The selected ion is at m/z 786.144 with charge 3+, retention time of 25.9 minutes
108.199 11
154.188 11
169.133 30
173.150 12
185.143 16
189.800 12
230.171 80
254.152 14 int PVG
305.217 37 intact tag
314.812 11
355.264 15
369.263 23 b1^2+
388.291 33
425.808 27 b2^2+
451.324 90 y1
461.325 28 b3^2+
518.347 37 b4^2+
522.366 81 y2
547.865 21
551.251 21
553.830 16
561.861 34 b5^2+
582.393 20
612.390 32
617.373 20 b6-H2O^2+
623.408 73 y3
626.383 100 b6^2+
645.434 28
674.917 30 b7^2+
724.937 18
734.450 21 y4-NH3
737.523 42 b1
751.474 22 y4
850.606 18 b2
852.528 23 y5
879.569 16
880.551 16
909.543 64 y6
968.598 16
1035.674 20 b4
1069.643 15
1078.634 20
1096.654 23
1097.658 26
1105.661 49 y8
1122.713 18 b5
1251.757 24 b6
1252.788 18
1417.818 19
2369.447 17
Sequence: (+304.21)-K(+304.21)LANSEPVGTQTAK(+304.21) (confidence 99%)
PTMs: a TMTpro tag on the N-terminus, a TMTpro tag on K1 and a TMTpro tag on K14 | Molecular formula: C85[13C]21H181N21[15N]6O31 | Calculated mass: 2355.3943 Da | Share of listed intensity explained: 61% | Backbone bonds with an ion: 13 of 13 | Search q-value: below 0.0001 | Protein: Microtubule-actin cross-linking factor 1, isoforms 6/7 (Macf1, Q69ZZ9) | Location: 1288-1301 | Measured neutral mass: 2355.410 Da | Order taken from the database: none

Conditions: The biological source of the sample is Mus musculus. Enzymatic digestion was performed using trypsin. Source instrument: Orbitrap Fusion Lumos.